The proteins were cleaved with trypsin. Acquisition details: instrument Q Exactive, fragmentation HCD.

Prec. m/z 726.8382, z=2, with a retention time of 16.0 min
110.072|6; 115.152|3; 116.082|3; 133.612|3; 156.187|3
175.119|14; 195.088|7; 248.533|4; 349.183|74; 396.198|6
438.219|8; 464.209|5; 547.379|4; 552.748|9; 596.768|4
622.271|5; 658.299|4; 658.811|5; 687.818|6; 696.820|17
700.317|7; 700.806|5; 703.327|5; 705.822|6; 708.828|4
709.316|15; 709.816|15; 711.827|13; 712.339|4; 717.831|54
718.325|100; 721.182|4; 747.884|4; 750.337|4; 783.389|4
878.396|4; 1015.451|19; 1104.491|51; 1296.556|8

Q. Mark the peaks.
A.
* 175.119 = y1
* 349.183 = y3
* 464.209 = y4
* 622.271 = y6
* 750.337 = y7
* 878.396 = y8
* 1015.451 = y9
* 195.088 = b2
* 438.219 = b4
* 1104.491 = b10
* 552.748 = b10²⁺
* 717.831 = prec-H2O²⁺
* 718.325 = prec-NH3²⁺
* 110.072 = imm(H)

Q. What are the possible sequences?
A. {"HGSRHQQSADSSR": 0.99}